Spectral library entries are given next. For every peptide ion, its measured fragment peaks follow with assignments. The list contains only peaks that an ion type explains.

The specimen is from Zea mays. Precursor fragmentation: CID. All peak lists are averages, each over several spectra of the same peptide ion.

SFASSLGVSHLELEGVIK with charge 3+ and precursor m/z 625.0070
mass 207.109, int 23, assignment a2; mass 235.103, int 11, assignment b2; mass 416.282, int 8, assignment y4; mass 562.812, int 11, assignment y10 2+; mass 640.854, int 26, assignment y12 2+
mass 697.396, int 18, assignment y13 2+; mass 740.913, int 27, assignment y14 2+; mass 784.428, int 63, assignment y15 2+; mass 787.445, int 14, assignment y7; mass 810.940, int 10, assignment y16-H2O 2+
mass 811.443, int 11, assignment y16-H2O 2+ isotope; mass 819.945, int 100, assignment y16 2+; mass 900.527, int 13, assignment y8; mass 1037.583, int 12, assignment y9; mass 1124.618, int 15, assignment y10
Est. probability: 99%

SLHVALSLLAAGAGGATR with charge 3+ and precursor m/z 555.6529
mass 330.673, int 3, assignment y8 2+; mass 338.176, int 21, assignment b3; mass 347.201, int 8, assignment y3; mass 402.231, int 3, assignment b8-H2O 2+; mass 404.218, int 4, assignment y4
mass 411.245, int 9, assignment b8 2+; mass 437.241, int 24, assignment b4; mass 458.775, int 4, assignment b9-H2O 2+; mass 461.241, int 38, assignment y5; mass 480.283, int 3, assignment a5
mass 503.303, int 9, assignment b10 2+; mass 508.277, int 19, assignment b5; mass 532.272, int 22, assignment y6; mass 589.296, int 93, assignment y7; mass 622.366, int 11, assignment b14-H2O 2+
mass 660.331, int 100, assignment y8; mass 680.395, int 11, assignment a7; mass 690.380, int 42, assignment b7-H2O; mass 708.394, int 52, assignment b7; mass 714.340, int 5, assignment y9-NH3
mass 731.368, int 59, assignment y9; mass 803.463, int 67, assignment b8-H2O; mass 821.471, int 27, assignment b8; mass 844.446, int 12, assignment y10; mass 934.555, int 20, assignment b9
mass 987.571, int 3, assignment b10-H2O; mass 1005.586, int 7, assignment b10
Est. probability: 99%